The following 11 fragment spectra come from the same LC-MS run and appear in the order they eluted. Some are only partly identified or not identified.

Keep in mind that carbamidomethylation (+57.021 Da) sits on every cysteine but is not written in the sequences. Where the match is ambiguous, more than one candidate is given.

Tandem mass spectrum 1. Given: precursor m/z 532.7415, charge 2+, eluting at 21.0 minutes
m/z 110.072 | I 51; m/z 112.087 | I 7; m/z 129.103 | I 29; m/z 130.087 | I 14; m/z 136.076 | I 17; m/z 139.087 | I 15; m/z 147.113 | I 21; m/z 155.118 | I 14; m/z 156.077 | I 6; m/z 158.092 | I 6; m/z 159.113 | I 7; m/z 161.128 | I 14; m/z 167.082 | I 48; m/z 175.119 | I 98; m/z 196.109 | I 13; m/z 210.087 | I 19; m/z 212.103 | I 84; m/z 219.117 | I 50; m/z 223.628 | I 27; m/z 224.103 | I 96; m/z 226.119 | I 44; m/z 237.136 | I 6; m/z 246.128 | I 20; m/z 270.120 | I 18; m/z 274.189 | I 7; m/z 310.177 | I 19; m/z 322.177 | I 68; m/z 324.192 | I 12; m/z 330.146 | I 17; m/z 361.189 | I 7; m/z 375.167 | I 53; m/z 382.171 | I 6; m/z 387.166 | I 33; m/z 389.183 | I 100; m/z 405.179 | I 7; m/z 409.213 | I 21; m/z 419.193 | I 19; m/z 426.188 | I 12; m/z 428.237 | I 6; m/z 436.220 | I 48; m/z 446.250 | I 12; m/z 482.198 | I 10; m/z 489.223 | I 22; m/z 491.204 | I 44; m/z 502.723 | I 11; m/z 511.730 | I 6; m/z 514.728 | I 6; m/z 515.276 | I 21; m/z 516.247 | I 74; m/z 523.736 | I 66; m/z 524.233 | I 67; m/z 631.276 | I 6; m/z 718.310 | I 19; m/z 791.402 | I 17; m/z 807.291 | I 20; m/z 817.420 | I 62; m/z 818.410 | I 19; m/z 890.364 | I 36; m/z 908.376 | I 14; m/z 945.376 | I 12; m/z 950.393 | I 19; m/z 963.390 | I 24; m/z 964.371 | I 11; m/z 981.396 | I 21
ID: unknown
Precursor neutral mass: 1063.468 Da

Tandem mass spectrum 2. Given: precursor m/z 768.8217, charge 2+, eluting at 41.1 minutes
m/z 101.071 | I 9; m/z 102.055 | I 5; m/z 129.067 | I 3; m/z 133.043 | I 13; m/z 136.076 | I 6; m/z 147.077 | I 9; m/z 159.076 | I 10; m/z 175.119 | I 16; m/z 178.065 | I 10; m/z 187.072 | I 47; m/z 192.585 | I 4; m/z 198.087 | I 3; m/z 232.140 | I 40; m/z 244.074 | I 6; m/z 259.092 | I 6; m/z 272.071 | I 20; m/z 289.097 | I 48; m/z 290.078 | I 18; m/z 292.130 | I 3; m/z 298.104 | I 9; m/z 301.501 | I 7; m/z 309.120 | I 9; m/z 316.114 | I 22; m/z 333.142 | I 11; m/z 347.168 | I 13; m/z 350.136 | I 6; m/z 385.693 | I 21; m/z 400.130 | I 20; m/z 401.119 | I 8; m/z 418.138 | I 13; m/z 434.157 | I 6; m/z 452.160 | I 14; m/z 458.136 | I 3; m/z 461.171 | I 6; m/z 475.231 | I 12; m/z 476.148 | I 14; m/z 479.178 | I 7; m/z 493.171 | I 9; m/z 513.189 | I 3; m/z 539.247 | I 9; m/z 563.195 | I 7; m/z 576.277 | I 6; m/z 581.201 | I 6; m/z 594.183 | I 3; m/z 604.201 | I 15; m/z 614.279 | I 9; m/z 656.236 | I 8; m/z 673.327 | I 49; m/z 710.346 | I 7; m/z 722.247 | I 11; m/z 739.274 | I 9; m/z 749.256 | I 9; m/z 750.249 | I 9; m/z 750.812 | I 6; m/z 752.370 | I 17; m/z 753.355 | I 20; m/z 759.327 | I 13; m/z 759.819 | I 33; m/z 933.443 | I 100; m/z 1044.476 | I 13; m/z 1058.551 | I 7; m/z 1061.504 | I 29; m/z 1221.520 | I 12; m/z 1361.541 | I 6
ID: GEECQYPPTQDGR
Probability: 99%
Monoisotopic mass: 1535.6311 Da; Error: -1.4 ppm; Explained intensity: 76%; Protein's organism: Gallus gallus; Precursor neutral mass: 1535.629 Da
Identified fragments: 101.071: imm Q; 102.055: imm E; 133.043: imm C(cam); 136.076: imm Y; 159.076: a2; 175.119: y1; 187.072: b2; 232.140: y2; 259.092: int(EE); 272.071: int(EC-H2O); 289.097: int(CQ); 290.078: int(EC); 292.130: int(QY); 298.104: b3-H2O; 316.114: b3; 347.168: y3; 385.693: y7^2; 400.130: int(ECQ-H2O); 418.138: int(ECQ); 452.160: int(CQY); 458.136: b4-H2O; 475.231: y4; 476.148: b4; 539.247: int(PPTQD); 576.277: y5; 581.201: int(ECQY); 604.201: b5; 673.327: y6; 749.256: b6-H2O; 752.370: y7-H2O; 753.355: y7-NH3; 759.819: parent-H2O^2; 933.443: y8; 1044.476: y9-NH3; 1061.504: y9

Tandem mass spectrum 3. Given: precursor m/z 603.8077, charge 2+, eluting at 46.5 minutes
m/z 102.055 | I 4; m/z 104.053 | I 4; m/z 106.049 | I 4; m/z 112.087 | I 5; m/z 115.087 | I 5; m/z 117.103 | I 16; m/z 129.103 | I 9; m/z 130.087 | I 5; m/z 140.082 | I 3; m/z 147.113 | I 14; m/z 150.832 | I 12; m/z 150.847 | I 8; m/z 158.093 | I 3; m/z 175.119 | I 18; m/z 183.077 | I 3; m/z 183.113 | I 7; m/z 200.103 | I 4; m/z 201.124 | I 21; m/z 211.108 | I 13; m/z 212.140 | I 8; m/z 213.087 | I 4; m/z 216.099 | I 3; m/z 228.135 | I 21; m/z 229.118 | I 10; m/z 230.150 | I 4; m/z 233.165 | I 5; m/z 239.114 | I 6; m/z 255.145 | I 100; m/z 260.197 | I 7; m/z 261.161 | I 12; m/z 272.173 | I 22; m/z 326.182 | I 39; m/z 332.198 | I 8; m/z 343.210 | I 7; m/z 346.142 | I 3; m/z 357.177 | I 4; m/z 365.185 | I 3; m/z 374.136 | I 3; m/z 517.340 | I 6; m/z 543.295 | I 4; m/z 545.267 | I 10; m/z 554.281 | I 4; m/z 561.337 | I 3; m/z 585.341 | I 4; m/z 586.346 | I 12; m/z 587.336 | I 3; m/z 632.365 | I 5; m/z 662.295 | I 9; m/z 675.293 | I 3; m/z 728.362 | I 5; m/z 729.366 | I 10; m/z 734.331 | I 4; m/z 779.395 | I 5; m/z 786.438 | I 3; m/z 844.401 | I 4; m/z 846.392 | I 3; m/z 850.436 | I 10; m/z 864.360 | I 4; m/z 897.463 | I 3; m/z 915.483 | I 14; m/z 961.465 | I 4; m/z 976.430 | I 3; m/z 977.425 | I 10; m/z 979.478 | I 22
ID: VQEAM(+15.99)DGTVIK
Probability: 99%
Monoisotopic mass: 1205.5962 Da; Error: +3.9 ppm; Explained intensity: 27%; Protein's organism: Gallus gallus; Precursor neutral mass: 1205.601 Da
Identified fragments: 102.055: imm E; 104.053: imm M; 129.103: y1-H2O; 130.087: y1-NH3; 147.113: y1; 211.108: b2-NH3; 228.135: b2; 260.197: y2; 357.177: b3; 517.340: y5; 545.267: y10-H2O^2; 632.365: y6; 779.395: y7; 786.438: y8-CH4SO; 850.436: y8; 915.483: y9-CH4SO; 961.465: y9-H2O; 979.478: y9

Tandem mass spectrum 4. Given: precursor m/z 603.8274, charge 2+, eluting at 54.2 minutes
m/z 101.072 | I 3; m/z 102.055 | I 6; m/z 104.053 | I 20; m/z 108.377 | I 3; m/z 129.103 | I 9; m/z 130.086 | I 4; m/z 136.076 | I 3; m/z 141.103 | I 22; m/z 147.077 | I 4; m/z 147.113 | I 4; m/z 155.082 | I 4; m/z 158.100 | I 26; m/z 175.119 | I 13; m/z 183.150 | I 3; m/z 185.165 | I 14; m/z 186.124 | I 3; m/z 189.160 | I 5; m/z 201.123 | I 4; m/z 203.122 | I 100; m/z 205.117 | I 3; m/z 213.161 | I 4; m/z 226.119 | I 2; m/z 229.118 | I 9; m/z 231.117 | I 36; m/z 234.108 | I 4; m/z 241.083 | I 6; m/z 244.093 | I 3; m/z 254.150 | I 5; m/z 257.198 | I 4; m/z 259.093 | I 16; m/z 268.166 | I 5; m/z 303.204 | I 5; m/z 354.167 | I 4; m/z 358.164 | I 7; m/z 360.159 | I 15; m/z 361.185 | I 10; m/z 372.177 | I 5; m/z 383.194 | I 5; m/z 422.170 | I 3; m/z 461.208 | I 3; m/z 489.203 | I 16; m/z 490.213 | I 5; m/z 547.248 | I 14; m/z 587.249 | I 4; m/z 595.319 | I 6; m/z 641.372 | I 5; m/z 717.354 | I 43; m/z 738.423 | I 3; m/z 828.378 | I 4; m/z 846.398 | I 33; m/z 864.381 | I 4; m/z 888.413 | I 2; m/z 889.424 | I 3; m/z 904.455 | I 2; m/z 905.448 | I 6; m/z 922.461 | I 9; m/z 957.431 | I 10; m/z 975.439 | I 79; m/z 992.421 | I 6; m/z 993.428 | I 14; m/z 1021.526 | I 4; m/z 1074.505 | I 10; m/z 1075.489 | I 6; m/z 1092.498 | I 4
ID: not identified
Precursor neutral mass: 1205.640 Da

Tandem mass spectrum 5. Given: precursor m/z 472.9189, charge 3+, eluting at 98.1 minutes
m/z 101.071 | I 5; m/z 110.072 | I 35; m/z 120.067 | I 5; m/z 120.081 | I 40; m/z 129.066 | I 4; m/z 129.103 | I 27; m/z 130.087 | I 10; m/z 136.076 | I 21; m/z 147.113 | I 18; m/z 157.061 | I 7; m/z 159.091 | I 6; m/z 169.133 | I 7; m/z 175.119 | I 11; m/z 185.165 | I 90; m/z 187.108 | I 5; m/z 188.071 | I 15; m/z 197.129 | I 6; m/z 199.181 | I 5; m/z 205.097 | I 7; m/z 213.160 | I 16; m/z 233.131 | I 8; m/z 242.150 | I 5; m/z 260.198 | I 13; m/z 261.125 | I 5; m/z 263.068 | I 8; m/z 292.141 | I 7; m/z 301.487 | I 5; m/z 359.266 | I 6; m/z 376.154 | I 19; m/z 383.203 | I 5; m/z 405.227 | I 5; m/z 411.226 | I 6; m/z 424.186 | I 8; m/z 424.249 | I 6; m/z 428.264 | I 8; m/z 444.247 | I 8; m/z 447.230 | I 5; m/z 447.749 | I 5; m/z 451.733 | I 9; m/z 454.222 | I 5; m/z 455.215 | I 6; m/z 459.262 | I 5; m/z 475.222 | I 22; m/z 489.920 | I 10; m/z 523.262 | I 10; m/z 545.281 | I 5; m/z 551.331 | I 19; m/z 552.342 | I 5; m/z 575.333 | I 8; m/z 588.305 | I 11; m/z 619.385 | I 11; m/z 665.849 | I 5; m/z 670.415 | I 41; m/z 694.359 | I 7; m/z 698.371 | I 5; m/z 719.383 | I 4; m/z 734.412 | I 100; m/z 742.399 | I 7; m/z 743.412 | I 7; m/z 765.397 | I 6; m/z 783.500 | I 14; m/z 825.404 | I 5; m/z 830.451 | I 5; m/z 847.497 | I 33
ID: M(+15.99)LYVPVM(+15.99)PGHIK
Probability: 70%
Precursor neutral mass: 1415.735 Da
Identified fragments: 110.072: imm H; 129.103: y1-H2O; 130.087: y1-NH3; 136.076: imm Y; 147.113: y1; 197.129: b2-CH4SO; 233.131: a2; 260.198: y2; 261.125: b2; 424.186: b3; 447.749: y8^2; 459.262: b4-CH4SO; 523.262: b4; 551.331: y5; 698.371: y6; 719.383: b6

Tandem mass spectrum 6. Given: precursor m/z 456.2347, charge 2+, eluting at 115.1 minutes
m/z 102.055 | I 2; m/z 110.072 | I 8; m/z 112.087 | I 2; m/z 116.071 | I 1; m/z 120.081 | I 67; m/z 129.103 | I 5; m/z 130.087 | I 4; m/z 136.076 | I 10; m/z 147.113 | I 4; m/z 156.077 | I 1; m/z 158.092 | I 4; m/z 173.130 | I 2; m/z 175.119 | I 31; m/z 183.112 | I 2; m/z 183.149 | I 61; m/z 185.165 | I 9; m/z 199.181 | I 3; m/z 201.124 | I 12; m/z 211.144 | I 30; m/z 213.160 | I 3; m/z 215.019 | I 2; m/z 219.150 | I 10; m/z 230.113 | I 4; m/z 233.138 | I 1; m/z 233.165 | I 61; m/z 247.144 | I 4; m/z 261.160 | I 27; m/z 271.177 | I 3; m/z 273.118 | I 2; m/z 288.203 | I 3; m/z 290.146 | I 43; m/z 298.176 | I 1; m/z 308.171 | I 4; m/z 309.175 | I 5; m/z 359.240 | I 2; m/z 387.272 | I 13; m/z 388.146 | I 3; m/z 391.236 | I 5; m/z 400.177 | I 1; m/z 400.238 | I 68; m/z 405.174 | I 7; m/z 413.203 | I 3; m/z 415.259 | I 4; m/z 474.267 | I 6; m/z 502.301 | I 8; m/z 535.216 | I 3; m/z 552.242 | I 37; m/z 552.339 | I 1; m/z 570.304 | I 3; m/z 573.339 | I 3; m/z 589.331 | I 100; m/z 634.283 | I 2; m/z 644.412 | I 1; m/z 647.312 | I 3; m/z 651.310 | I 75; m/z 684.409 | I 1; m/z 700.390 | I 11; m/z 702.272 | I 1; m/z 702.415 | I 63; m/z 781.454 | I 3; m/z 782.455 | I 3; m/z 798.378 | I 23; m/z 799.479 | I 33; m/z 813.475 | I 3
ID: LFVFDDR
Probability: 95%
Monoisotopic mass: 910.4549 Da; Error: -0.0 ppm; Explained intensity: 43%; Precursor neutral mass: 910.455 Da
Identified fragments: 112.087: imm R-NH3; 120.081: imm F; 158.092: y1-NH3; 175.119: y1; 219.150: int(FV-CO); 233.165: a2; 247.144: int(FV); 261.160: b2; 273.118: y2-NH3; 290.146: y2; 388.146: y3-NH3; 405.174: y3; 535.216: y4-NH3; 552.242: y4; 634.283: y5-NH3; 651.310: y5; 798.378: y6

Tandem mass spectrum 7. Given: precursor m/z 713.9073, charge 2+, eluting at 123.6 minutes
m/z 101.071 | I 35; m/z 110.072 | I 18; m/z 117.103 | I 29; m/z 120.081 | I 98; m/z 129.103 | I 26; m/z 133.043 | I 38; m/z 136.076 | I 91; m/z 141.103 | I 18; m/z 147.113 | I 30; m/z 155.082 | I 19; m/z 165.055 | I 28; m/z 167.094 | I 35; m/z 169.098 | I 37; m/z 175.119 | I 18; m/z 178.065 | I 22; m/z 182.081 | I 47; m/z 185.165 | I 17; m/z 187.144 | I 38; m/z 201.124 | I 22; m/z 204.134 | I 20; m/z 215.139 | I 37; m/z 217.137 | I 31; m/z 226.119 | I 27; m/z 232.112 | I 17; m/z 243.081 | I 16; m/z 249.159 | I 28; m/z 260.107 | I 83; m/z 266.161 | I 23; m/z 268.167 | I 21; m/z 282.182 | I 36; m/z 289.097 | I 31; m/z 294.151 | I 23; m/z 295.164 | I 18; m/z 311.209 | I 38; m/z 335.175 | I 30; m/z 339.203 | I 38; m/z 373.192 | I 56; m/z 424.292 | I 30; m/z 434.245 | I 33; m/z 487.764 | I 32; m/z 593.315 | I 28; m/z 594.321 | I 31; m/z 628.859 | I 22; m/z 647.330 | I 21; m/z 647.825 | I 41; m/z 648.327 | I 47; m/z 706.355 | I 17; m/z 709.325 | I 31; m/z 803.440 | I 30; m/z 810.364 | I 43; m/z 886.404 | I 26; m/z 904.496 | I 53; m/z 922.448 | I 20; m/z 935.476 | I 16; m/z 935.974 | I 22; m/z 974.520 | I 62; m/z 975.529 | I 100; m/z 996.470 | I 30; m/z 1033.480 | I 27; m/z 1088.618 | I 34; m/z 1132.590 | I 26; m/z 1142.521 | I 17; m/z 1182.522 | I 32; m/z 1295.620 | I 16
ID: LGPALACGNTIVLK
Probability: 45%
Lower-ranked matches: IGPALACGNTIVLK (prob. 45%)
Leucine and isoleucine cannot be told apart here.
Precursor neutral mass: 1425.800 Da
Identified fragments under the best match: 129.103: y1-H2O; 133.043: imm C(cam); 147.113: y1; 268.167: b3; 311.209: a4; 339.203: b4; 628.859: y12^2; 904.496: y8; 975.529: y9; 1088.618: y10

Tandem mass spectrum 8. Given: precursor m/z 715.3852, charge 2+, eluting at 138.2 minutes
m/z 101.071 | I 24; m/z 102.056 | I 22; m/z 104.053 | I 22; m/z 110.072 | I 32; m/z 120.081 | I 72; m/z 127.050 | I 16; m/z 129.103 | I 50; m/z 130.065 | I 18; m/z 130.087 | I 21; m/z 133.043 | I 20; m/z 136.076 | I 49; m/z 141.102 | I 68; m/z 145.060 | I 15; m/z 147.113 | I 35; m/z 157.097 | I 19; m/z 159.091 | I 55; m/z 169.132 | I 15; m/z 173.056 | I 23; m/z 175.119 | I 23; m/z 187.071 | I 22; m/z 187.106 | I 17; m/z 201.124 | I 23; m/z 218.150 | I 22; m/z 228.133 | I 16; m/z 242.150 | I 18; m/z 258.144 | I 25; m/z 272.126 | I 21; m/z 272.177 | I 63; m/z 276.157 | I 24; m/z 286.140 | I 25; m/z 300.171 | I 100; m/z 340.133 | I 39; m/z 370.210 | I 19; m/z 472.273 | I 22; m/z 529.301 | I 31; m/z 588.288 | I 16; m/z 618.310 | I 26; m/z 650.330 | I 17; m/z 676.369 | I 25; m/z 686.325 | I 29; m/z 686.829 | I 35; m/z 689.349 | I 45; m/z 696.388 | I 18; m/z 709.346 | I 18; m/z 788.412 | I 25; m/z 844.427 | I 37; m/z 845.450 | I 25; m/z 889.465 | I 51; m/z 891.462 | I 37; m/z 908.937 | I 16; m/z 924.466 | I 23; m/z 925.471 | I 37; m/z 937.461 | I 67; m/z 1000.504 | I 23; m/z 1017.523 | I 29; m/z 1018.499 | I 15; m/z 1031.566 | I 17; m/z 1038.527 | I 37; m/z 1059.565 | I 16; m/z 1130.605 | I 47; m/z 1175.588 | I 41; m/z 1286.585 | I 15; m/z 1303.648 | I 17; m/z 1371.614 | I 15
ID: IWLQTVAGEVDAK
Probability: 99%
Monoisotopic mass: 1428.7613 Da; Error: -3.8 ppm; Explained intensity: 38%; Protein's organism: Gallus gallus; Precursor neutral mass: 1428.756 Da
Identified fragments: 101.071: imm Q; 102.056: imm E; 129.103: y1-H2O; 130.087: y1-NH3; 147.113: y1; 159.091: imm W; 201.124: y2-NH3; 218.150: y2; 228.133: int(VAG); 272.177: a2; 286.140: int(GEV); 300.171: b2; 618.310: y6; 650.330: y12-NH3^2; 689.349: y7; 788.412: y8; 889.465: y9; 1000.504: y10-NH3; 1017.523: y10; 1130.605: y11
Further peaks fit a co-eluting peptide: GDVGEGDLVQHFSQFGPVEK (3+, m/z 715.68): 173.056: b2; 272.126: b3; 276.157: y2; 529.301: y5; 676.369: y6; 891.462: y8; 1038.527: y9; 1175.588: y10; 1303.648: y11

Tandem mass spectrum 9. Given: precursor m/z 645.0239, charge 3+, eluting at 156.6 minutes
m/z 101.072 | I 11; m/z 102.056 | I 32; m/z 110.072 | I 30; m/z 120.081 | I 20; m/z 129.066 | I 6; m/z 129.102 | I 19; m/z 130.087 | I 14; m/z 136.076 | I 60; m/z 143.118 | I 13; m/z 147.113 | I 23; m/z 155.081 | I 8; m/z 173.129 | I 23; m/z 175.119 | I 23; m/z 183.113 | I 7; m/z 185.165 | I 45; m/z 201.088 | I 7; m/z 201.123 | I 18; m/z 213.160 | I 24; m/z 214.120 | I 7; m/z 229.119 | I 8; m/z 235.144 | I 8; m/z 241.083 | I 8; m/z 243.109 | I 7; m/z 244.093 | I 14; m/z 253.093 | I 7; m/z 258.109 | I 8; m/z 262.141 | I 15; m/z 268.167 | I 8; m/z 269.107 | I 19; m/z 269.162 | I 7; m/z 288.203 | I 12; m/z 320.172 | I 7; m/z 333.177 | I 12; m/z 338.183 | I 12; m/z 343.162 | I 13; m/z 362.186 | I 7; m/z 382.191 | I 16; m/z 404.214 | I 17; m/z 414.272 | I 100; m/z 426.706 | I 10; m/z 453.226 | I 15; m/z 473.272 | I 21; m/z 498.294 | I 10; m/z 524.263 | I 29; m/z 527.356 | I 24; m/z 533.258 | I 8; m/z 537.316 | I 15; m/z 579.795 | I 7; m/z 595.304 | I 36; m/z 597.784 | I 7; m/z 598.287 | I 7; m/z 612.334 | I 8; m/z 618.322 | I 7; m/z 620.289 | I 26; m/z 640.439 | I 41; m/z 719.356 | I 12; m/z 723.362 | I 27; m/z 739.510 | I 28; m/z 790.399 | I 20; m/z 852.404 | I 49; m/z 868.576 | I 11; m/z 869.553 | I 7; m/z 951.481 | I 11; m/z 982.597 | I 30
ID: no peptide assigned
Precursor neutral mass: 1932.050 Da

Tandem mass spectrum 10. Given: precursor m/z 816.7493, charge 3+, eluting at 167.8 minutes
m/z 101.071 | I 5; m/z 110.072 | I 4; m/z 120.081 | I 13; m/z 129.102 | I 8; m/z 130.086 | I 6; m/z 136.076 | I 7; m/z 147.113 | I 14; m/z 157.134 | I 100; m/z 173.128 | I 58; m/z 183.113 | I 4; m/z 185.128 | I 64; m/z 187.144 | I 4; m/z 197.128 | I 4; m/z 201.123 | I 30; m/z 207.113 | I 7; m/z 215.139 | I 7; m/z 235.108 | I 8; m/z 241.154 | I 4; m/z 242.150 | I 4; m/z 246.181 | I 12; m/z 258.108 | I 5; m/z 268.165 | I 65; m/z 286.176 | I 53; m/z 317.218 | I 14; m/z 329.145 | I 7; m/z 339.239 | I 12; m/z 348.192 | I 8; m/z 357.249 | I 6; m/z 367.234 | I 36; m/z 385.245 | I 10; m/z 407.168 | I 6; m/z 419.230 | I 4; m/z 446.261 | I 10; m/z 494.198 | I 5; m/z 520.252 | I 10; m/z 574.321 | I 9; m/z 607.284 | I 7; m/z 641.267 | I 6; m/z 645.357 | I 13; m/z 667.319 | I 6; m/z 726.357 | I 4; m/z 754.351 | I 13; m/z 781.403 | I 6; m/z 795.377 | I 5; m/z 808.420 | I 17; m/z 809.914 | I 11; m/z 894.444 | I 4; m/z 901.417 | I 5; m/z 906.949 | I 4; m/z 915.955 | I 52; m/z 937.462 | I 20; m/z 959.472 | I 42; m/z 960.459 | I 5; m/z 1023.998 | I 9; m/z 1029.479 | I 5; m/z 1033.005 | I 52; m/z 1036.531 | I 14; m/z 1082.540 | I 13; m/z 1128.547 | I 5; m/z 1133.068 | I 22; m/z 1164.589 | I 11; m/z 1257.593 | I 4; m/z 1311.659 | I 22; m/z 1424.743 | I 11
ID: no confident match
Precursor neutral mass: 2447.226 Da
Some peaks fit a peptide that may have been co-isolated: AITVFSPDGHLFQVEYAQEAVK (3+, m/z 817.08): 147.113: y1; 185.128: b2; 246.181: y2; 286.176: b3; 317.218: y3; 385.245: b4; 446.261: y4; 574.321: y5; 645.357: y6; 808.420: y7; 937.462: y8; 1036.531: y9; 1164.589: y10; 1311.659: y11; 1424.743: y12

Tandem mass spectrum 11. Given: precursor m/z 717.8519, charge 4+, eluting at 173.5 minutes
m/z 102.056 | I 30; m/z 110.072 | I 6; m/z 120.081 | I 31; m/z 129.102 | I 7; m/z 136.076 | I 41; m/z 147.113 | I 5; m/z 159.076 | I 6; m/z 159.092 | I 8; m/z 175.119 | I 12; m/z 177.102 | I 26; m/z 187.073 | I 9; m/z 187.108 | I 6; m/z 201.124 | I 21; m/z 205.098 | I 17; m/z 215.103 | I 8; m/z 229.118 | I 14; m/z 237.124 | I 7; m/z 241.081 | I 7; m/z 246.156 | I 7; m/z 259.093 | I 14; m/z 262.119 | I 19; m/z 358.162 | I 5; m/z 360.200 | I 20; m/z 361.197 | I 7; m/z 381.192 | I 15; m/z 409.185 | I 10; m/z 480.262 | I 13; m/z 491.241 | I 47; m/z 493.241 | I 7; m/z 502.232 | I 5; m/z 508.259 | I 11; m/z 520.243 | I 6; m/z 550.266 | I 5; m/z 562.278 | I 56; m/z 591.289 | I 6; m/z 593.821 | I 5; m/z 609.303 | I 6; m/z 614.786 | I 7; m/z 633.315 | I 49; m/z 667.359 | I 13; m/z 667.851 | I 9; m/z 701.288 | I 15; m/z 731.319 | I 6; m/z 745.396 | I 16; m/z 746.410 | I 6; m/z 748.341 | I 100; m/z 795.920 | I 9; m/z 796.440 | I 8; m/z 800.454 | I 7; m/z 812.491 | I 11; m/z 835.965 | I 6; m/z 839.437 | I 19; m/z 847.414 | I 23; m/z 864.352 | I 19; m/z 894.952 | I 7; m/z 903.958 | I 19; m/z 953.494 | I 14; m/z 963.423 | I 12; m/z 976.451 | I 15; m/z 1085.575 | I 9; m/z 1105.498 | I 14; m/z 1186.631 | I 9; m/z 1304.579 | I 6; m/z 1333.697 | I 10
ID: no peptide assigned
Precursor neutral mass: 2867.378 Da

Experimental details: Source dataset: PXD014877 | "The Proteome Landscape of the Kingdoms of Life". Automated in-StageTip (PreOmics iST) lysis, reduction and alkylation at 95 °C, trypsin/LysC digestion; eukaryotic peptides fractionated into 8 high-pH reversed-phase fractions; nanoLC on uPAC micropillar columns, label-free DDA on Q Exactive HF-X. Recorded for this sample: organism: Gallus gallus; fraction: high-pH fraction 7. Proteolysis: trypsin. Fragmentation = HCD.